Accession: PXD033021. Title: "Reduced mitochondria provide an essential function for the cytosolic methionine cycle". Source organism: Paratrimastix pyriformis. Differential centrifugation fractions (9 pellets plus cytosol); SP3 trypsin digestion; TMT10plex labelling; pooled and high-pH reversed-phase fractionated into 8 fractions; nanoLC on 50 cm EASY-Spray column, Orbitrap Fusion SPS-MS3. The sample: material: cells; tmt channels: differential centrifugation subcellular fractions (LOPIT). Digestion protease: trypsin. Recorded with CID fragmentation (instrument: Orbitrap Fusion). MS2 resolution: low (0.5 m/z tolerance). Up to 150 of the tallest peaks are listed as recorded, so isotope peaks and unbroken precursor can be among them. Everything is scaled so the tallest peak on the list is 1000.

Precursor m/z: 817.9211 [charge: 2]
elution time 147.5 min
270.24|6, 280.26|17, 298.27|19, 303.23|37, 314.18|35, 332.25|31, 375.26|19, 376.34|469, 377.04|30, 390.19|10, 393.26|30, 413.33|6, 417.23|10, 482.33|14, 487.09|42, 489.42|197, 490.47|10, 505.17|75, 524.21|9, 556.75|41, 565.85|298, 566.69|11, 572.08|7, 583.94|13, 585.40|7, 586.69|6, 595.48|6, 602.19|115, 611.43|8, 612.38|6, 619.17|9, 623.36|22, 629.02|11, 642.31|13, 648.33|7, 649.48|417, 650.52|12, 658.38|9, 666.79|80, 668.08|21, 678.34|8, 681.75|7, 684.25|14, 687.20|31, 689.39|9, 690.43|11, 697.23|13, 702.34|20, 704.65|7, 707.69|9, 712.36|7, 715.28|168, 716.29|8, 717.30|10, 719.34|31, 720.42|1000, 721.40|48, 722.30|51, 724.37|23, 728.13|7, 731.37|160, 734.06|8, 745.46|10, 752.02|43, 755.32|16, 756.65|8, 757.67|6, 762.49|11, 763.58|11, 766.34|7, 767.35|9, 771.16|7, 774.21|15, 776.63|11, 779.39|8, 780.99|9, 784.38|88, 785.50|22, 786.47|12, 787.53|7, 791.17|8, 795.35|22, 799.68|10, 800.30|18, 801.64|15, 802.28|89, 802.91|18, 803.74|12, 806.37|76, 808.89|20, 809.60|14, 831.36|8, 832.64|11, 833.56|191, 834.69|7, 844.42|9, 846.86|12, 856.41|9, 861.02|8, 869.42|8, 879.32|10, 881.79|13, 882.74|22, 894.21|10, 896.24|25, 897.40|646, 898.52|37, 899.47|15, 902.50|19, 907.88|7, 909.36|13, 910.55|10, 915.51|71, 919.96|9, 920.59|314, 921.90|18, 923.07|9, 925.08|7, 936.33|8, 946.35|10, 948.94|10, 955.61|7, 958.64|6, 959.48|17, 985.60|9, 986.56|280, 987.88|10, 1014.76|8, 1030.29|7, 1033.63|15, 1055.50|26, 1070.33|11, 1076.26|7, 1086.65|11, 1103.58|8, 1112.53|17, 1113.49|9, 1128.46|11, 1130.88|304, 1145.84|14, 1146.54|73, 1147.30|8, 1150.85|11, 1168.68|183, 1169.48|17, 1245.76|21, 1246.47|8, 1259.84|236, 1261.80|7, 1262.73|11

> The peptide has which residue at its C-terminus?
Lysine [K].

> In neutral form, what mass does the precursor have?
Applying (m/z − 1.00728) × 2 yields 1633.828 Da.

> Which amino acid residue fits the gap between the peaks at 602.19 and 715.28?
The residue matching the gap of 113.09 is leucine or isoleucine (L/I), residue mass 113.08.

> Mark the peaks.
376.34 = y1+ | 489.42 = y2+ | 649.48 = y3+ | 720.42 = y4+ | 833.56 = y5+ | 920.59 = y6+ | 1130.88 = y8+ | 565.85 = y8++ | 1245.76 = y9+ | 623.36 = y9++ | 666.79 = y10++ | 731.37 = y11++ | 303.23 = b2+ | 505.17 = b4+ | 602.19 = b5+ | 715.28 = b6+ | 802.28 = b7+ | 915.51 = b8+ | 986.56 = b9+ | 1146.54 = b10+ | 487.09 = b4-H2O+ | 784.38 = b7-H2O+ | 897.40 = b8-H2O+ | 490.47 = y2+ isotope | 650.52 = y3+ isotope | 716.29 = b6+ isotope | 721.40 = y4+ isotope | 785.50 = b7-H2O+ isotope | 834.69 = y5+ isotope | 898.52 = b8-H2O+ isotope

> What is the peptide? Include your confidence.
[+42.0106]-MESDPLSIAC[+57.0215]IK[+229.1629]
Chance of being right: 99%

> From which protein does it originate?
Coatomer subunit zeta (PAPYR_1761, A0ABQ8US36), residues 1 to 12.